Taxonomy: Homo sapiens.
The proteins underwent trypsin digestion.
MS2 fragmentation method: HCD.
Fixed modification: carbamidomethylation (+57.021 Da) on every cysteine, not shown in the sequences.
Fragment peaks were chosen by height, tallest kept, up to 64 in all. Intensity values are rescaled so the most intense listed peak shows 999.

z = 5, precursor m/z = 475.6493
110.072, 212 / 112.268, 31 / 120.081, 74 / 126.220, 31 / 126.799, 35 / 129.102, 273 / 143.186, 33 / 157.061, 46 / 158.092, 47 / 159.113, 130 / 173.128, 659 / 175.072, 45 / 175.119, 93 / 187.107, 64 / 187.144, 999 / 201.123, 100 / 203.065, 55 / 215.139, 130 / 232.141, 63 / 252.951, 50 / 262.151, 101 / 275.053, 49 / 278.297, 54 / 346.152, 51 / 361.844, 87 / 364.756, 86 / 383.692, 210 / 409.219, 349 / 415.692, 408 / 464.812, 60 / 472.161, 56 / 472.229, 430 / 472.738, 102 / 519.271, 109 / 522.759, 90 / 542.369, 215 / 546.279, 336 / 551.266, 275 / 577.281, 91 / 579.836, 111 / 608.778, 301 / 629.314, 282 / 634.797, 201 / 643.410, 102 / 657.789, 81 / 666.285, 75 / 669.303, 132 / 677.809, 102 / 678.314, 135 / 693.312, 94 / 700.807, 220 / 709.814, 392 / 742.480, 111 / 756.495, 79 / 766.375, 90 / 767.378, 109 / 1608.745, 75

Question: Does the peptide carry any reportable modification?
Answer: Affirmative: oxidation on M17.

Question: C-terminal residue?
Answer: Arginine, R.

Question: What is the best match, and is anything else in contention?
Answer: TLKKVSVTVSDDGTLHM[Oxidation]HFSR
Confidence: very strong

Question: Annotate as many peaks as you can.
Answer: 110.072 (imm(H)), 120.081 (imm(F)), 158.092 (y1-17), 159.113 (internal VS-28), 173.128 (internal VT-28), 175.072 (internal SD-28), 175.119 (y1), 187.107 (internal VS), 187.144 (a2), 201.123 (internal VT), 203.065 (internal SD), 215.139 (b2), 262.151 (y2), 383.692 (y6-64^2), 409.219 (y3), 415.692 (y6^2), 472.229 (y7^2), 519.271 (y9-64^2), 522.759 (y8^2), 546.279 (y4), 551.266 (y9^2), 579.836 (b11^2), 608.778 (y10^2), 629.314 (y5-64), 657.789 (y11-17^2), 666.285 (y11^2), 677.809 (y12-64^2), 678.314 (y12-64^2 M+1), 693.312 (y5), 700.807 (y12-18^2), 709.814 (y12^2), 756.495 (b7), 766.375 (y6-64)

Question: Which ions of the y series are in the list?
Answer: y1, y2, y3, y4, y5, y6, y7, y8, y9, y10, y11 and y12.

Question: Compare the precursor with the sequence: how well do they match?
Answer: The calculated m/z comes out at 475.6495, for an error of -0.4 ppm.